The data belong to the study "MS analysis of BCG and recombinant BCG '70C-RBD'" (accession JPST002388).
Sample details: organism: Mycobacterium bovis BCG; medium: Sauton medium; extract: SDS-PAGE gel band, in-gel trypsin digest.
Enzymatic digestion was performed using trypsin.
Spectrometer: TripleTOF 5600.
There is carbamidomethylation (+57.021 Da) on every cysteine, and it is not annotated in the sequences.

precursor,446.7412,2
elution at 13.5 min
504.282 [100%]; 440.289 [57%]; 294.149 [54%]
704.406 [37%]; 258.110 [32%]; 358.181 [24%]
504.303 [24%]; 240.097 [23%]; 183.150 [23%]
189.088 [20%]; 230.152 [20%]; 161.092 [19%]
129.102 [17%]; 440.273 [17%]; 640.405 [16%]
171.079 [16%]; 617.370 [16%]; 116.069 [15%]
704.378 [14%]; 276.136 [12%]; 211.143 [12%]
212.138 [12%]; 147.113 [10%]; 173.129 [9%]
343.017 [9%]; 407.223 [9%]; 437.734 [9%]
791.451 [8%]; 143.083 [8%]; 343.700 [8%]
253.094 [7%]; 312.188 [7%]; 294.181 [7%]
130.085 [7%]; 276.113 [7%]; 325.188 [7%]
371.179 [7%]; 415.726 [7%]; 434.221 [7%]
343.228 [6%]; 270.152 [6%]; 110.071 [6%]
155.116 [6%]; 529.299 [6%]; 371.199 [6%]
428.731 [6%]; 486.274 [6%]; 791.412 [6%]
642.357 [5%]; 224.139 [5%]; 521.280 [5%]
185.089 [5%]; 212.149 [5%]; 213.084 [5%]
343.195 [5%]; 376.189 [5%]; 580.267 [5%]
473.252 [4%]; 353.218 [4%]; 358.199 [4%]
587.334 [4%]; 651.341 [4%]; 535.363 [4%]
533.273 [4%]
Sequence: TSSIPIM[Oxidation]K
Estimated confidence: secure
Other candidates: none close
Mods: oxidation on M7; Formula: C38H69N9O13S; Bonds covered: 7 of 7; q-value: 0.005; Termini: one end was not made by the enzyme; Order not fixed by the main ion series: none
Peak identities: 147.113 is y1, 294.149 is y2, 407.223 is y3, 504.282 is y4, 617.370 is y5, 704.406 is y6, 791.451 is y7, 189.088 is b2, 276.113 is b3, 486.274 is b5, 129.102 is y1-H2O, 130.085 is y1-NH3, 230.152 is y2-CH4SO, 276.136 is y2-H2O, 440.289 is y4-CH4SO, 640.405 is y6-CH4SO, 343.700 is y6-H2O²⁺, 171.079 is b2-H2O, 258.110 is b3-H2O, 371.199 is b4-H2O, 161.092 is a2, 437.734 is p-H2O²⁺, 183.150 is int IP-CO, 211.143 is int IP, 358.181 is int PIM[Oxidation]